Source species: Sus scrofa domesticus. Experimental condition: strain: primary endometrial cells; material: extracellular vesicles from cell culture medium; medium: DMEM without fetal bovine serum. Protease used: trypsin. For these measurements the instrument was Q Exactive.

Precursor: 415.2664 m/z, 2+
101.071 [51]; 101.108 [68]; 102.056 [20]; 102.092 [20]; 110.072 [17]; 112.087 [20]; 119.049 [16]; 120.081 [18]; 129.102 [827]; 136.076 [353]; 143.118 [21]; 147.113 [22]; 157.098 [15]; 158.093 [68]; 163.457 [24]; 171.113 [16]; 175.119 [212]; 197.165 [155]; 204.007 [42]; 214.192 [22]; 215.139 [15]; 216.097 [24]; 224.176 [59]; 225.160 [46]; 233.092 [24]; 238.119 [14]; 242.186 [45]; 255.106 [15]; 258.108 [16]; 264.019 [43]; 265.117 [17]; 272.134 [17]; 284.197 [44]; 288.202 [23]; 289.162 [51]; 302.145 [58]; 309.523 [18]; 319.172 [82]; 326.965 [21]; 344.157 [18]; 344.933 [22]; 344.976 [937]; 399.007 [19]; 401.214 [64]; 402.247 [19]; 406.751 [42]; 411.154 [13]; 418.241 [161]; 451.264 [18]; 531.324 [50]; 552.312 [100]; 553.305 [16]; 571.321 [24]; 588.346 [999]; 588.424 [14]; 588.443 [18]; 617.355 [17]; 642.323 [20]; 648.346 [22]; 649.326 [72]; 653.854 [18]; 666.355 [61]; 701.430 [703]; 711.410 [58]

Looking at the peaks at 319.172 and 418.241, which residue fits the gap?
Subtraction gives 99.069, which matches the residue mass of valine (V) (99.068).

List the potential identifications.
{"KLGLVGSR": "99%"}

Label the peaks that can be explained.
a1 (101.108) | imm(R-NH3) (112.087) | int VG-CO (129.102) | int LG-CO (143.118) | int VG (157.098) | y1-NH3 (158.093) | int LG (171.113) | y1 (175.119) | a2 (214.192) | b2-H2O (224.176) | b2-NH3 (225.160) | b2 (242.186) | int LGL (284.197) | y3-NH3 (302.145) | y3 (319.172) | y4-NH3 (401.214) | parent-NH3(2+) (406.751) | y4 (418.241) | y5 (531.324) | y6-NH3 (571.321) | y6 (588.346) | y7 (701.430)

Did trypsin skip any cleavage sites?
The missed-cleavage count is 1, with no cut after K1.

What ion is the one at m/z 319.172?
Peak m/z 319.172 -> y3: the last 3 residues (GSR), charge 1+.